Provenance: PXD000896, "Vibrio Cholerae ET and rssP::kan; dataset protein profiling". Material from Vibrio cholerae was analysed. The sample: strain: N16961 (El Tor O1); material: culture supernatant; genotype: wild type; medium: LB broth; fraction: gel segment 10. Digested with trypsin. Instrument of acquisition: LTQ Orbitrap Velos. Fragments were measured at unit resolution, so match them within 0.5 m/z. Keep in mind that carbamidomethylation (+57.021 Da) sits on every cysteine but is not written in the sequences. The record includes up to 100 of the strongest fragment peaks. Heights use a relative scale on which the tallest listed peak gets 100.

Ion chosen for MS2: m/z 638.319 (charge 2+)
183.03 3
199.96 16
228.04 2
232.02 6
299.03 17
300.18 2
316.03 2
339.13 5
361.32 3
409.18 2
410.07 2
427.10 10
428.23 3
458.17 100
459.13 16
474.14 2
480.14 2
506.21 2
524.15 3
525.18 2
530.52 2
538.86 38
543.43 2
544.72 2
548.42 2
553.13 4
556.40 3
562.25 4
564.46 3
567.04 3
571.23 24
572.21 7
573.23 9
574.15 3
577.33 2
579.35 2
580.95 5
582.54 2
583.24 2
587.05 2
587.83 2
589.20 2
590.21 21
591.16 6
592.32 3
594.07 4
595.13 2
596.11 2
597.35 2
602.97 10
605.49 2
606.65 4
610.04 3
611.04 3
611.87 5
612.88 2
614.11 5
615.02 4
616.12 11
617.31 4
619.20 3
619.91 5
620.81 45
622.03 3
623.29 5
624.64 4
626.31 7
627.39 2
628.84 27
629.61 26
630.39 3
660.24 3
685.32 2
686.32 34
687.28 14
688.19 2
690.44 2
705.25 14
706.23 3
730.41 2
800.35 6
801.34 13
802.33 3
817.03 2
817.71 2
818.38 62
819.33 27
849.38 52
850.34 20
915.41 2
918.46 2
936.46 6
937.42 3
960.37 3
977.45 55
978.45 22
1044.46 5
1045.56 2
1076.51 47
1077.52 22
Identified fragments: 232.02 -> y2 +GR; 458.17 -> y4 +PE; 571.23 -> y5 +L; 686.32 -> y6 +D; 849.38 -> y7 +Y; 977.45 -> y8 +Q; 1076.51 -> y9 +V; 538.86 -> y9^2+; 602.97 -> y10^2+ +Q; 199.96 -> b2 +AQ; 299.03 -> b3 +V; 427.10 -> b4 +Q; 590.21 -> b5 +Y; 705.25 -> b6 +D; 818.38 -> b7 +L; 915.41 -> b8 +P; 1044.46 -> b9 +E; 960.37 -> y8-NH3; 183.03 -> b2-NH3; 410.07 -> b4-NH3; 573.23 -> b5-NH3; 800.35 -> b7-H2O; 801.34 -> b7-NH3; 562.25 -> a5; 428.23 -> b4 isotope; 459.13 -> y4 isotope; 574.15 -> b5-NH3 isotope; 591.16 -> b5 isotope; 706.23 -> b6 isotope; 802.33 -> b7-NH3 isotope; 819.33 -> b7 isotope; 850.34 -> y7 isotope; 978.45 -> y8 isotope; 1045.56 -> b9 isotope; 1077.52 -> y9 isotope
Proposed sequence: AQVQYDLPEGR (confidence 0.99)
PTMs: none
Chemical formula: C55H86N16O19
Theoretical neutral mass: 1274.6255 Da
Intensity explained: 70%
Cleavages seen: 9 of 10